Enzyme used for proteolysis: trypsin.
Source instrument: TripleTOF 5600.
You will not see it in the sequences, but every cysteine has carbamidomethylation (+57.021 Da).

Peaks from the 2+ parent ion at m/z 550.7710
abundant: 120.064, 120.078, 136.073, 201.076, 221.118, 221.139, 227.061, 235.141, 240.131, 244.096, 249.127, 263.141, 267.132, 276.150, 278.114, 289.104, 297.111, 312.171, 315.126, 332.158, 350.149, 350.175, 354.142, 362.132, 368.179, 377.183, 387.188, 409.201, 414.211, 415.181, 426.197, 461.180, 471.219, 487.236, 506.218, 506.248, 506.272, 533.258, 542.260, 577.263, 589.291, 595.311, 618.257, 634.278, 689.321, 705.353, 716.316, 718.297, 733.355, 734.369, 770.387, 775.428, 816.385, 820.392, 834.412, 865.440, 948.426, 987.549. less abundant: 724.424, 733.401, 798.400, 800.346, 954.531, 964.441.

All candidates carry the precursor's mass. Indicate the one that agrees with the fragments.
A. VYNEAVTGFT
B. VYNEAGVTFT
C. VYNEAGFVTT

Select B (VYNEAGVTFT).

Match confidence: very high
Peak assignments:
235.141 a2
816.385 b8-18
249.127 y2-18
136.073 immonium Y
368.179 y3
267.132 y2
120.064 y1
350.175 y3-18
506.218 b4
634.278 b6
263.141 b2
834.412 b8
820.392 y8-18
542.260 precursor-17(2+)
377.183 b3
595.311 y6
577.263 b5
278.114 int YN
733.355 b7
705.353 a7
716.316 b7-17
964.441 b9-17